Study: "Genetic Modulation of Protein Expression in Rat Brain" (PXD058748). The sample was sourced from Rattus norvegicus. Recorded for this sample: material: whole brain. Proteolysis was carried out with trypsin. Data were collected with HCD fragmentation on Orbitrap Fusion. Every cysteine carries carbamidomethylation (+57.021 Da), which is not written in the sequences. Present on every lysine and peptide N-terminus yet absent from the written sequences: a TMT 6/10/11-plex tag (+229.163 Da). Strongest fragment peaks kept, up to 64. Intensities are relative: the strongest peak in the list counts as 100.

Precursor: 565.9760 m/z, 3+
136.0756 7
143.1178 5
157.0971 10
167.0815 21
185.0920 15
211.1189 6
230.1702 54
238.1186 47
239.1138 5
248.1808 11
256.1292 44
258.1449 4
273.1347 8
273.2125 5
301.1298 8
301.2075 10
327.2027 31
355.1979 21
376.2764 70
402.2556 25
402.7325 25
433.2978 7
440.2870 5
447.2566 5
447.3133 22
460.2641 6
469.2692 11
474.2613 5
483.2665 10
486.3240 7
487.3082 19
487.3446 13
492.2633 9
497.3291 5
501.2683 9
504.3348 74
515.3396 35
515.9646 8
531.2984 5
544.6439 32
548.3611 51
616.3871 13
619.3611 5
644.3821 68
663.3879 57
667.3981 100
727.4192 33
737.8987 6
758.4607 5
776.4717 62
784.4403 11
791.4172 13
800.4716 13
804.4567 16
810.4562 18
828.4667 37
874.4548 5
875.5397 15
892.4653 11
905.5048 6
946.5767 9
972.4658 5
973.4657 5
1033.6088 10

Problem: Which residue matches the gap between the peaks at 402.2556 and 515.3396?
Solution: Peak-to-peak difference 113.0840; matches leucine or isoleucine (L/I), residue mass 113.0841.

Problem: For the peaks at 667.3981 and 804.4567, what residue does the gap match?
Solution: The spacing of 137.0586 matches histidine (H), whose residue mass is 137.0589.

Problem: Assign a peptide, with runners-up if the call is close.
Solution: ATIEM[Oxidation]THYQK
Probability correct: 99%

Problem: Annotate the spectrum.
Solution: {"136.08": "imm. Y", "230.17": "tag ion", "273.21": "a1", "301.21": "b1", "376.28": "y1", "402.26": "b2", "402.73": "y4 2+", "486.32": "y2-H2O", "487.31": "y2-NH3", "487.34": "a3", "497.33": "b3-H2O", "504.33": "y2", "515.34": "b3", "544.64": "prec-CH4SO 3+", "616.39": "a4", "644.38": "b4", "667.40": "y3", "727.42": "b5-CH4SO", "791.42": "b5", "804.46": "y4", "828.47": "b6-CH4SO", "874.45": "b6-H2O", "892.47": "b6", "905.50": "y5"}